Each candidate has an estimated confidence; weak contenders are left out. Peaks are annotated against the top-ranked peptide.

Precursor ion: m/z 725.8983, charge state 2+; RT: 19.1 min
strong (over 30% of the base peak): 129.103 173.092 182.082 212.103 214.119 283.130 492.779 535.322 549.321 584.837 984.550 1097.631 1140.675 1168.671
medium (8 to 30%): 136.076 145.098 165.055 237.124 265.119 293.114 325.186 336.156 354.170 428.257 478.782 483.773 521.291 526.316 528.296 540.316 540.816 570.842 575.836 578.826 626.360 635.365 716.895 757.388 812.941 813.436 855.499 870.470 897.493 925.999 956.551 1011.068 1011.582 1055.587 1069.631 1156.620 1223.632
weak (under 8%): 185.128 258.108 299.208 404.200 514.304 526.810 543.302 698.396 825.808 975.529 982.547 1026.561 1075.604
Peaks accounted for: y1 +Y at 182.082, y2 +T at 283.130, y3 +A at 354.170, y10 at 1223.632, b7 at 855.499, b7^2+ at 428.257, b8 +E at 984.550, b8^2+ at 492.779, b9 +I at 1097.631, b9^2+ at 549.321, b10 +A at 1168.671, b10^2+ at 584.837, b11^2+ +T at 635.365, y2-18 at 265.119, y3-18 at 336.156, b8-18^2+ at 483.773, b9-18^2+ at 540.316, b10-18^2+ at 575.836, b11-18^2+ at 626.360, a8 at 956.551, a10 at 1140.675, prec-18^2+ at 716.895, int. AT-28 at 145.098, int. AT at 173.092, int. IA at 185.128, int. EQ at 258.108, imm. Y at 136.076, b9-18^2+ M+1 at 540.816
Peptide call: VKTRLEQEIATY - low, 55% / IKSRLEQEIATY - low, 45%
Another sequence also explains some of the peaks.
Observed mass: 1449.782 Da

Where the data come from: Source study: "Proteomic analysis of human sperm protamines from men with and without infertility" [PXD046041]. Material from Homo sapiens was analysed. Conditions of this sample: material: sperm; extract: acid-extracted protamines, gel bands of protamine 1 and 2. Digest: chymotrypsin. Which instrument? Orbitrap Fusion Lumos.